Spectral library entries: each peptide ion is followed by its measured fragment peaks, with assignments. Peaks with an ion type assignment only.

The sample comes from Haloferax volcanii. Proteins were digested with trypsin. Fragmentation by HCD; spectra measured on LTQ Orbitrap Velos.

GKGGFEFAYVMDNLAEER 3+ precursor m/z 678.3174
102.054	11	imm. E
104.053	22	imm. M
120.081	73	imm. F
136.076	100	imm. Y
175.119	29	y1
304.160	27	y2
433.212	14	y3
504.241	47	y4
576.277	23	b6
617.328	17	y5
723.354	14	b7
731.364	38	y6
794.383	32	b8
829.371	12	y7-NH3
846.392	52	y7
957.446	20	b9
977.440	47	y8
1056.514	19	b10
1076.516	14	y9
Posterior probability: 99%

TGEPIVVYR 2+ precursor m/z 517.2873
102.055	26	imm. E
112.086	2	imm. R-NH3
131.081	22	a2
136.076	4	imm. Y
141.066	2	b2-H2O
158.092	6	y1-NH3
159.076	41	b2
175.119	29	y1
183.149	45	PI-CO internal
185.165	2	IV-CO internal
187.071	11	GE internal
209.092	4	EP-H2O internal
211.144	29	PI internal
213.161	2	IV internal
227.101	4	EP internal
260.125	3	a3
270.111	3	b3-H2O
284.125	2	GEP internal
288.119	6	b3
310.213	22	PIV internal
321.156	17	y2-NH3
338.182	13	y2
373.731	9	y6^2
409.282	8	PIVV internal
420.224	5	y3-NH3
437.251	27	y3
536.319	76	y4
649.404	45	y5
729.432	4	y6-NH3
746.457	100	y6
875.492	4	y7
932.524	7	y8
Posterior probability: 99%

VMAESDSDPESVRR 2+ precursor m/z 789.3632
104.053	6	imm. M
112.087	6	imm. R-NH3
157.109	3	y1-H2O
173.092	6	AE-CO internal
175.090	11	MA-CO internal
175.119	55	y1
199.108	3	PE-CO internal
201.087	19	AE internal
203.085	11	MA internal
203.121	87	a2
227.103	5	PE internal
231.116	57	b2
288.119	5	AES internal
302.154	31	b3
314.134	4	PES internal
332.129	11	MAE internal
403.147	4	AESD internal
403.200	5	a4
405.128	8	SDSD internal
430.294	4	y3
431.196	7	b4
473.242	27	y8^2
500.291	10	y4-NH3
517.318	13	y4
569.304	30	PESVR internal
574.264	7	y10^2
629.343	6	y5-NH3
674.310	8	y12^2
725.404	9	y6-H2O
726.391	59	y6-NH3
739.832	11	y13^2
743.417	100	y6
780.369	5	parent-H2O^2
835.317	6	b8
928.449	7	y8-NH3
945.473	5	y8
1043.487	5	y9-NH3
1130.512	11	y10-NH3
1147.541	4	y10
1259.548	7	y11-NH3
1330.592	15	y12-NH3
1347.599	6	y12
1461.637	4	y13-NH3
Posterior probability: 99%